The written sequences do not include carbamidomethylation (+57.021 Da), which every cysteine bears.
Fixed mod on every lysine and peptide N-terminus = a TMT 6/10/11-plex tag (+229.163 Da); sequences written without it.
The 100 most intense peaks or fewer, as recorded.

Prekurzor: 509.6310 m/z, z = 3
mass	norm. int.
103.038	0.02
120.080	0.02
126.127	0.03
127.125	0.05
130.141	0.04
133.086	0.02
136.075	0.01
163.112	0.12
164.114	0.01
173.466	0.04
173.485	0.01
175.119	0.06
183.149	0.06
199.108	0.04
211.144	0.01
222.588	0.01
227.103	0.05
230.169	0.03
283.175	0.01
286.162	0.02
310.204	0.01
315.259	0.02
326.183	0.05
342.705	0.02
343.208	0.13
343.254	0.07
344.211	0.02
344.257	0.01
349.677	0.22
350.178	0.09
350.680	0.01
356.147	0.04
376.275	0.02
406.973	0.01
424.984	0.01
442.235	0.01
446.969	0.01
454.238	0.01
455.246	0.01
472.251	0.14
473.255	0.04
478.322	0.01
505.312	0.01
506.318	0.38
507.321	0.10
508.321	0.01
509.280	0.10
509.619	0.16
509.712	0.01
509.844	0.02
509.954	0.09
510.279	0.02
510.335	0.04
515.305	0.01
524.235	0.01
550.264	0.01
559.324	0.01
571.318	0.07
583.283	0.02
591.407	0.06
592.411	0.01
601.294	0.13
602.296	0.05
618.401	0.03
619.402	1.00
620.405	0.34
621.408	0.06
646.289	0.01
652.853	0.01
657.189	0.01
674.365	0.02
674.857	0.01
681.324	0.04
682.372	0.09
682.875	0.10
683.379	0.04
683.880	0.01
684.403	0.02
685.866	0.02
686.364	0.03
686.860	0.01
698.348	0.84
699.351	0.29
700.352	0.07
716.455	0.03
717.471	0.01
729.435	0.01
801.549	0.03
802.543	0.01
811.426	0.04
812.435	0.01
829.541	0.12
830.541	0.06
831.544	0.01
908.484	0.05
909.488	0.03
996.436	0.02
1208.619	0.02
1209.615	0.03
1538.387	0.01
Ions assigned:
| m/z | ion |
|---|---|
| 126.127 | reporter |
| 127.125 | reporter |
| 130.141 | reporter |
| 136.075 | imm Y |
| 175.119 | y1 |
| 183.149 | internal IP-CO |
| 199.108 | internal PE-CO |
| 211.144 | internal IP |
| 227.103 | internal PE |
| 230.169 | intact tag |
| 315.259 | a1 |
| 326.183 | y3-NH3 |
| 343.208 | y3 |
| 343.254 | b1 |
| 344.211 | y3+i |
| 344.257 | b1+i |
| 349.677 | y6(2+) |
| 350.178 | y6(2+)+i |
| 350.680 | y6(2+)+2i |
| 356.147 | internal PEE |
| 454.238 | y4-H2O |
| 472.251 | y4 |
| 473.255 | y4+i |
| 478.322 | a2 |
| 506.318 | b2 |
| 507.321 | b2+i |
| 508.321 | b2+2i |
| 524.235 | internal PEEPA |
| 583.283 | y5-H2O |
| 591.407 | a3 |
| 592.411 | a3+i |
| 601.294 | y5 |
| 602.296 | y5+i |
| 619.402 | b3 |
| 620.405 | b3+i |
| 621.408 | b3+2i |
| 681.324 | y6-NH3 |
| 698.348 | y6 |
| 699.351 | y6+i |
| 700.352 | y6+2i |
| 716.455 | b4 |
| 801.549 | a5 |
| 811.426 | y7 |
| 812.435 | y7+i |
| 829.541 | b5 |
| 830.541 | b5+i |
| 831.544 | b5+2i |
| 908.484 | y8 |
| 909.488 | y8+i |
Likeliest peptide: IYIPLPEEPAR
Posterior probability: 0.99
Formula: C69[13C]4H116N15[15N]O19
Calculated mass: 1525.8707 Da
Intensity explained: 77%
Cleavages seen: 9 of 10
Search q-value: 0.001
Source protein: Uncharacterized protein (CHLRE_02g079300v5, A8IAJ1)
Protein's organism: Chlamydomonas reinhardtii
Precursor neutral mass: 1525.871 Da
Order not fixed by the main ion series: P9-A10

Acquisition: Origin (species): Chlamydomonas reinhardtii. Experimental condition: material: extracellular vesicles from culture medium. Digest: trypsin. Fragmentation: HCD; instrument: Orbitrap Fusion.